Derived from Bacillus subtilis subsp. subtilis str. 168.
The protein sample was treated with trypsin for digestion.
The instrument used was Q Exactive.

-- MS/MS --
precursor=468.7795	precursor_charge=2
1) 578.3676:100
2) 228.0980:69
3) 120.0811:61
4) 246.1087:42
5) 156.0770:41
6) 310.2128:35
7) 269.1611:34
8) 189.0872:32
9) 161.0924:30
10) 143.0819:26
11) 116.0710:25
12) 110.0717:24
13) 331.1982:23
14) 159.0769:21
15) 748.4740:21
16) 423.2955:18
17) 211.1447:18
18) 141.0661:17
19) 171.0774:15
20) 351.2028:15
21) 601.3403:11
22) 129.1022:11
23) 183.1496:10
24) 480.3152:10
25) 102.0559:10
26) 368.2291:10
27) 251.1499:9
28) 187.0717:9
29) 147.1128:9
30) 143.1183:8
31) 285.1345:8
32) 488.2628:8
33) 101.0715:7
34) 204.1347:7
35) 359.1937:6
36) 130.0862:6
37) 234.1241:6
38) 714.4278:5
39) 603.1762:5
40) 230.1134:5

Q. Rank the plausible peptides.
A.
#1 STGLPLVLH 99%

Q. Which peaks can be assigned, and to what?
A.
110.0717: imm H
141.0661: int. TG-H2O
156.0770: y1
159.0769: int. TG
161.0924: a2
171.0774: b2-H2O
183.1496: int. LP-CO
189.0872: b2
211.1447: int. LP
228.0980: b3-H2O
246.1087: b3
251.1499: y2-H2O
269.1611: y2
310.2128: int. PLV
331.1982: a4
359.1937: b4
368.2291: y3
423.2955: int. LPLV
578.3676: y5
748.4740: y7

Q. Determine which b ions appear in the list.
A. b2, b3 and b4.

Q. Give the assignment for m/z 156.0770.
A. m/z 156.0770 is identified as y1, representing the last residue (H), charge 1+.

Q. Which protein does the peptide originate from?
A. Probable fructose-bisphosphate aldolase (fbaA, P13243), residues 201 to 209.